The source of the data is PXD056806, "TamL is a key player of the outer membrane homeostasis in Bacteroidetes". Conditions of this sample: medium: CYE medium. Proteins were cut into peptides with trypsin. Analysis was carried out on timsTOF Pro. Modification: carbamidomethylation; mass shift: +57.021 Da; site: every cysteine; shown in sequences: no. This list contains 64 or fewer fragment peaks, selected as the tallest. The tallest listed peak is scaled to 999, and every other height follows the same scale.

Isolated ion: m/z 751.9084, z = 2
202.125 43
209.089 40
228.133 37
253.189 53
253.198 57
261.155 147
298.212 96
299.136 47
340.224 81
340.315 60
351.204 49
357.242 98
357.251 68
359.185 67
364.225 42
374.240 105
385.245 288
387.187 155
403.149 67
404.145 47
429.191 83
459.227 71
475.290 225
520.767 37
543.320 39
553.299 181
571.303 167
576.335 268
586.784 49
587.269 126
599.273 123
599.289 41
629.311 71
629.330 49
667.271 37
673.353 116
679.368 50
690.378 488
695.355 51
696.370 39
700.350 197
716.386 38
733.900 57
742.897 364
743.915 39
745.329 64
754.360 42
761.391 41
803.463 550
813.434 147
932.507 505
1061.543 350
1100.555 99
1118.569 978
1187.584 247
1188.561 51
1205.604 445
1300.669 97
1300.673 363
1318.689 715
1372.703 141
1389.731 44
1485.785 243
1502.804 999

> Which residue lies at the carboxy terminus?
Lysine, symbol K.

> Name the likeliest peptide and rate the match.
LALSGEELNTTINK 99%

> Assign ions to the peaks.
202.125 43 n/a
209.089 40 n/a
228.133 37 internal LN
253.189 53 n/a
253.198 57 n/a
261.155 147 y2
298.212 96 b3
299.136 47 n/a
340.224 81 n/a
340.315 60 n/a
351.204 49 n/a
357.242 98 n/a
357.251 68 a4
359.185 67 n/a
364.225 42 n/a
374.240 105 y3
385.245 288 b4
387.187 155 internal LSGE
403.149 67 internal SGEE
404.145 47 n/a
429.191 83 n/a
459.227 71 n/a
475.290 225 y4
520.767 37 n/a
543.320 39 n/a
553.299 181 b6-H2O
571.303 167 b6
576.335 268 y5
586.784 49 n/a
587.269 126 n/a
599.273 123 n/a
599.289 41 n/a
629.311 71 n/a
629.330 49 n/a
667.271 37 n/a
673.353 116 y6-NH3
679.368 50 n/a
690.378 488 y6
695.355 51 y13^2
696.370 39 n/a
700.350 197 b7
716.386 38 n/a
733.900 57 n/a
742.897 364 p-H2O^2
743.915 39 n/a
745.329 64 n/a
754.360 42 n/a
761.391 41 n/a
803.463 550 y7
813.434 147 b8
932.507 505 y8
1061.543 350 y9
1100.555 99 y10-H2O
1118.569 978 y10
1187.584 247 y11-H2O
1188.561 51 y11-NH3
1205.604 445 y11
1300.669 97 n/a
1300.673 363 y12-H2O
1318.689 715 y12
1372.703 141 y13-NH3
1389.731 44 y13
1485.785 243 n/a
1502.804 999 p

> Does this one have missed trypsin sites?
No site was missed.

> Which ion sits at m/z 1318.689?
The ion observed at m/z 1318.689 is y12. It represents the last 12 residues (LSGEELNTTINK), charge 1+.

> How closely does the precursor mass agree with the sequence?
That is an error of +2.3 ppm, since the calculated m/z is 751.9067.